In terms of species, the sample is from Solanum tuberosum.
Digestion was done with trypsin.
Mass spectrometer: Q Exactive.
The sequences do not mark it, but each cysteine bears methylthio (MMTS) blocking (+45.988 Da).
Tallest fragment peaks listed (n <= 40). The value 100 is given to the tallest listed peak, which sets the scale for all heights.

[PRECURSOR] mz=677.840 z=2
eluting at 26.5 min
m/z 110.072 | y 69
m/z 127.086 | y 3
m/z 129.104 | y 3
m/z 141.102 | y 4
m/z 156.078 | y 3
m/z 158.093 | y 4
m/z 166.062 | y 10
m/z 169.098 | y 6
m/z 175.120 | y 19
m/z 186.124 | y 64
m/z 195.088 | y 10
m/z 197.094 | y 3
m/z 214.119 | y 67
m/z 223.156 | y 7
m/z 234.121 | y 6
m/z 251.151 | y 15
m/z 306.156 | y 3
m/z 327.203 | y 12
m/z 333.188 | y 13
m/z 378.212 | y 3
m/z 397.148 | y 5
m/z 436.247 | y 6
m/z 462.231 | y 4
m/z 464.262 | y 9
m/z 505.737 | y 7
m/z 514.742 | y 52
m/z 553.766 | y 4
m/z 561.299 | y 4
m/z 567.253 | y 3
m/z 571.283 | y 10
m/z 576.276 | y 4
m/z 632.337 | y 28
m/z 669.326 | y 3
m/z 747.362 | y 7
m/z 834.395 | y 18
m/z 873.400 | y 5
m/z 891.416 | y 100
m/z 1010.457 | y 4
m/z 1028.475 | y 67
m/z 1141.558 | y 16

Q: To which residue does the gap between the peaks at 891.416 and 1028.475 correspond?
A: The gap amounts to 137.059; the matching residue is histidine (H) at residue mass 137.059.

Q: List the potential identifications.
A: NVIHGSDAVESAR (confidence 99%)

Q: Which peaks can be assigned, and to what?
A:
110.072,H immonium
158.093,y1-NH3
175.120,y1
186.124,a2
195.088,int(HG)
197.094,b2-NH3
214.119,b2
223.156,int(IH-CO)
251.151,int(IH)
327.203,b3
333.188,y3
397.148,int(HGSD)
462.231,y4
464.262,b4
505.737,y10-H2O++
514.742,y10++
561.299,y5
571.283,y11++
632.337,y6
669.326,prec-NH3++
747.362,y7
834.395,y8
873.400,y9-H2O
891.416,y9
1010.457,y10-H2O
1028.475,y10
1141.558,y11

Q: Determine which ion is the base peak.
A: The ion y9 gives the peak at m/z 891.416; it corresponds to the last 9 residues (GSDAVESAR), charge 1+.